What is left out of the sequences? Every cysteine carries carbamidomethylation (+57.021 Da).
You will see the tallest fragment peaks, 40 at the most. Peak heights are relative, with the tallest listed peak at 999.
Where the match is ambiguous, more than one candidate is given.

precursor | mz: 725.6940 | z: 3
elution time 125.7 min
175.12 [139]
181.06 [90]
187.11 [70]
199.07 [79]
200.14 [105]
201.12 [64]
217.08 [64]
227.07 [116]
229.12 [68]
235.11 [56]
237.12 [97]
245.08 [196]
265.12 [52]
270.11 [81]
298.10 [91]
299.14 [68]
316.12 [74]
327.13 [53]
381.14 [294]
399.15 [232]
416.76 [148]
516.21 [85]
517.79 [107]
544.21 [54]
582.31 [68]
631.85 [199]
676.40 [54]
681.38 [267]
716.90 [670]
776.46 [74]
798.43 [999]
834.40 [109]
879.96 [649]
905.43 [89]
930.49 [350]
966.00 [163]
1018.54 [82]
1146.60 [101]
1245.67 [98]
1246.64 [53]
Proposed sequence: EDATYYAVVESDRLFQIR - very high
Share of listed intensity explained: 80%
Backbone bonds with an ion: 11 of 17
Species: Bdellovibrio bacteriovorus
Precursor neutral mass: 2174.060 Da
Residues the ladder does not order: E1-D2, S11-D12, R13-I17
Matched peaks:
* 175.12 = y1+
* 416.76 = y6++
* 517.79 = y8++
* 582.31 = y9++
* 631.85 = y10++
* 681.38 = y11++
* 716.90 = y12++
* 798.43 = y13++
* 879.96 = y14++
* 930.49 = y15++
* 966.00 = y16++
* 245.08 = b2+
* 316.12 = b3+
* 1146.60 = y9-NH3+
* 1245.67 = y10-NH3+
* 227.07 = b2-H2O+
* 298.10 = b3-H2O+
* 399.15 = b4-H2O+
* 217.08 = a2+
* 201.12 = internal-VE-CO
* 229.12 = internal-VE
* 235.11 = internal-YA
* 237.12 = internal-TY-CO
* 265.12 = internal-TY
* 299.14 = internal-YY-CO
* 327.13 = internal-YY

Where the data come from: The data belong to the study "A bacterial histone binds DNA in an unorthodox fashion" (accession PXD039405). The sample: organism: Bdellovibrio bacteriovorus; material: cells; extract: whole cell extract; method: Q Exactive, HCD, 120 min gradient. Peptides were generated by digestion with trypsin. Note that fragmentation was by HCD.